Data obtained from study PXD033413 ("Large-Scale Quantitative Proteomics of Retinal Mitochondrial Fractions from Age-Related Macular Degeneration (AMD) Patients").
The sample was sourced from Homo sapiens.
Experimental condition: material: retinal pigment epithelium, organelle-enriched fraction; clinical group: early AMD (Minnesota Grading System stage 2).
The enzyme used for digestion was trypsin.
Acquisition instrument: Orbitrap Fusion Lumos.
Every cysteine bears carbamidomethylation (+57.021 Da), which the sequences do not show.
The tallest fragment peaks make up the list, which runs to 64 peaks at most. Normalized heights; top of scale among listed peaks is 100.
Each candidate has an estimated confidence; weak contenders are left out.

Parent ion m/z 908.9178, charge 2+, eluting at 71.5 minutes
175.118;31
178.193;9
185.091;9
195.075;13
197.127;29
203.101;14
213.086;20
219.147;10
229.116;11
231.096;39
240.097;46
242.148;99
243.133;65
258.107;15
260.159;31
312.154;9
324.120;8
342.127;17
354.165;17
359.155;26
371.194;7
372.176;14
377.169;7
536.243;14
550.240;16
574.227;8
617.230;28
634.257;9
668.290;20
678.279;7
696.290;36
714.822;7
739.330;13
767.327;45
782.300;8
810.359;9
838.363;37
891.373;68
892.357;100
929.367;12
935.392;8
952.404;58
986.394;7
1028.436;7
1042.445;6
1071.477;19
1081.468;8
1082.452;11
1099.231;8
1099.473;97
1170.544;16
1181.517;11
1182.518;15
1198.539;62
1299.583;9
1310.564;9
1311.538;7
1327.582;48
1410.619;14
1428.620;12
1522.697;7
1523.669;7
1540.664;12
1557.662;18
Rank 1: GIDSEGHAANFVETEQI
Probability correct: 0.99
Also possible: none
Mods: none | Precursor error: -3.6 ppm | Share of listed intensity explained: 65% | Cleavages seen: 9 of 16 | Specificity: one end was not made by the enzyme | Order taken from the database: G1-H7, Q16-I17
Ion assignments: 242.148 [y(2)-H2O] | 1099.473 [b(11)] | 243.133 [y(2)-NH3] | 1198.539 [b(12)] | 952.404 [b(10)] | 1327.582 [b(13)] | 240.097 [int(EQ-H2O)] | 767.327 [b(8)] | 231.096 [int(ET)] | 838.363 [b(9)] | 696.290 [b(7)] | 260.159 [y(2)] | 359.155 [int(TEQ)] | 213.086 [int(ET-H2O)] | 1071.477 [a(11)] | 1557.662 [b(15)] | 550.240 [b(11)++] | 1170.544 [a(12)] | 258.107 [int(EQ)] | 1182.518 [b(12)-NH3 13C] | 1410.619 [b(14)-H2O] | 203.101 [int(ET-CO)] | 372.176 [y(3)-NH3] | 739.330 [a(8)] | 1428.620 [b(14)] | 1082.452 [b(11)-NH3] | 229.116 [int(ID)] | 1181.517 [b(12)-NH3] | 1310.564 [b(13)-NH3] | 1299.583 [a(13)] | 1081.468 [b(11)-H2O] | 678.279 [b(7)-H2O] | 371.194 [y(3)-H2O] | 714.822 [b(14)++]